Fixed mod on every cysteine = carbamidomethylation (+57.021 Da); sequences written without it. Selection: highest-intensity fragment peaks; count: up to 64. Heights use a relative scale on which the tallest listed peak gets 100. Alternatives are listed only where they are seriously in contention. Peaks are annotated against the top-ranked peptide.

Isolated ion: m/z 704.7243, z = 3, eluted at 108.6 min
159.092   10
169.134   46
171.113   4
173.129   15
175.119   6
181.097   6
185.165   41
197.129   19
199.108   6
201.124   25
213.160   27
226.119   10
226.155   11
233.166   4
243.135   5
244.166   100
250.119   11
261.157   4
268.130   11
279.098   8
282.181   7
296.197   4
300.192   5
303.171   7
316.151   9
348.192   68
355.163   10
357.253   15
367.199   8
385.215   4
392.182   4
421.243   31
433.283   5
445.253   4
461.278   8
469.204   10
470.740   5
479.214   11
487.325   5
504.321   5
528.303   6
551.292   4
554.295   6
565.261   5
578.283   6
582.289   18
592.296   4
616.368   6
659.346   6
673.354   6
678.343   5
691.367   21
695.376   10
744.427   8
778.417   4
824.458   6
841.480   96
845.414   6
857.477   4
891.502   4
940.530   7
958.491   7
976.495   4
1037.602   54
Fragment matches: no ion series assigned
Candidate peptides: no reliable match
Measured neutral mass: 2111.151 Da

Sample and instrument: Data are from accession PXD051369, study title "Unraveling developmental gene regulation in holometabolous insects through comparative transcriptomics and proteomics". Species: Bombyx mori. Conditions of this sample: material: whole animal; time: egg, freshly laid (white); stage: egg. For digestion, trypsin was used. Data were collected with HCD fragmentation on Orbitrap Exploris 480.